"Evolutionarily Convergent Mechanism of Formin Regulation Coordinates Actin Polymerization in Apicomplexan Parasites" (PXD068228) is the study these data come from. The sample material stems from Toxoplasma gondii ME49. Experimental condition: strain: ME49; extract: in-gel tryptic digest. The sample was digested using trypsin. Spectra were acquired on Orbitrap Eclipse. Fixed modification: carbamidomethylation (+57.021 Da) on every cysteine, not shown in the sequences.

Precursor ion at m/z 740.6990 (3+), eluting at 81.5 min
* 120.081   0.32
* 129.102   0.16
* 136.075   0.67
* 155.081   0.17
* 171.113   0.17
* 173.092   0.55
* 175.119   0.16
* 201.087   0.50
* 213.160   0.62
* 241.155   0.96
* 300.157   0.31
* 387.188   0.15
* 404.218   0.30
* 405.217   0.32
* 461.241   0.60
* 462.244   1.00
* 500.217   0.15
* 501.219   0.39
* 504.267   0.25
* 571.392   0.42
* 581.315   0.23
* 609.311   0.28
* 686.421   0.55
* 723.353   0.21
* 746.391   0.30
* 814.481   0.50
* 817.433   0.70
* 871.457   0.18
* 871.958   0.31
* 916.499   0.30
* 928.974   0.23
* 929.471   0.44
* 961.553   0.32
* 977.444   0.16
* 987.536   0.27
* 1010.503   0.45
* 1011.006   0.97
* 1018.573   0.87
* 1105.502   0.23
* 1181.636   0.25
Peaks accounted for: 504.267 y4; 746.391 y6 +EI; 817.433 y7 +A; 916.499 y8 +V; 987.536 y9 +A; 871.457 y15^2; 928.974 y16^2 +D; 1010.503 y17^2 +Y; 201.087 b2 +AE; 977.444 b8; 1105.502 b9 +Q; 129.102 y1-18; 387.188 y3-18; 173.092 a2; 300.157 int. VAE; 136.075 Y immonium; 871.958 y15^2 iso1; 929.471 y16^2 iso1; 1011.006 y17^2 iso1
Assignment: AEYDQDRVQQAVAEIVEEK
Confidence: 0.99
PTMs: none; Formula: C94H150N26O36; Calculated mass: 2219.0706 Da; Bond coverage: 10 of 18; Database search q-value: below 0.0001; Species: Toxoplasma gondii; Measured neutral mass: 2219.075 Da